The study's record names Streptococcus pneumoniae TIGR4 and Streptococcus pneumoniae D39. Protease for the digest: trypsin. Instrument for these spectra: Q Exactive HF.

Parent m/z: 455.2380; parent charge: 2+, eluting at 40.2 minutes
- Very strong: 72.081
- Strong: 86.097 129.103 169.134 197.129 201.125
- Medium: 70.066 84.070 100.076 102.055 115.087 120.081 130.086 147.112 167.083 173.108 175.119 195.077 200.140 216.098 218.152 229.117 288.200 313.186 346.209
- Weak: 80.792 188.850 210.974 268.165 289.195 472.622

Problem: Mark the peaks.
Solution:
147.11 y1 +K
218.15 y2 +A
346.21 y4 +GA
229.12 b2 +VE
129.10 y1-H2O
130.09 y1-NH3
200.14 y2-H2O
201.13 a2
72.08 imm V
102.06 imm E
120.08 imm F

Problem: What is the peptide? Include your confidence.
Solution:
1. VETSFGAAK, 98%

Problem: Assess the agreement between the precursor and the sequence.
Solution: Compared with the calculated m/z (455.2374), the error amounts to +1.2 ppm.